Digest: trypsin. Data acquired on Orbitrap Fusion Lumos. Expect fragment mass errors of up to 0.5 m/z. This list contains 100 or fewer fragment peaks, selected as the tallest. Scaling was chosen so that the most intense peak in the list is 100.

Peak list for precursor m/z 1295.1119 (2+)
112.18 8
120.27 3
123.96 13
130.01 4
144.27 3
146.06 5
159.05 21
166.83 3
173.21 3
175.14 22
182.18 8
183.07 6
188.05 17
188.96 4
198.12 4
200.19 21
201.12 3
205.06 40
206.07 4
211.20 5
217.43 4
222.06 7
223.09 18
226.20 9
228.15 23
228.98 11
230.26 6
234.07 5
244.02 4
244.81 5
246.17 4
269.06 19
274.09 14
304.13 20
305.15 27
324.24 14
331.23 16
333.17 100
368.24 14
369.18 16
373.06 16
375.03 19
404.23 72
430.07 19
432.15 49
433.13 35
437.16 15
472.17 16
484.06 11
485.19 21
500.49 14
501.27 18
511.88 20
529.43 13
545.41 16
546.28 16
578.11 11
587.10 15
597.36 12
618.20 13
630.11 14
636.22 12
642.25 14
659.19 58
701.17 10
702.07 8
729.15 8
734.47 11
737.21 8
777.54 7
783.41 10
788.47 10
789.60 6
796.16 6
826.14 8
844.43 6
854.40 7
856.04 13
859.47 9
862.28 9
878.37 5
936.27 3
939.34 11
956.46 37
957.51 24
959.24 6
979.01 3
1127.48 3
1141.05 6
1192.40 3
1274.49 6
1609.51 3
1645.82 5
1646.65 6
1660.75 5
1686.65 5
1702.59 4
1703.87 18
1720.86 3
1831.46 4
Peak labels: y1 +R = 175.14, y2 +E = 304.13, y7 = 788.47, y8 +A = 859.47, y9 +P = 956.46, y15 = 1645.82, b2 +GM[+15.9949] = 205.06, b3 +Q = 333.17, b4 +V = 432.15, y9-NH3 = 939.34, b2-NH3 = 188.05, a3 = 305.15, a4 = 404.23, y5 or b5 = 545.41, b6-NH3 or y6-NH3 = 642.25, b6 or y6 = 659.19, immonium W = 159.05, y7 13C = 789.60, y9 13C = 957.51, y15 13C = 1646.65
Candidate sequences:
1) GM[+15.9949]QVINPMGWDAFGLPAENAAVER (98%)
Mass error: -2.3 ppm
Explained intensity: 42%
Bond coverage: 9 of 23
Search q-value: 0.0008
Order taken from the database: G1-M2, I5-G9, W10-L15, E18-V22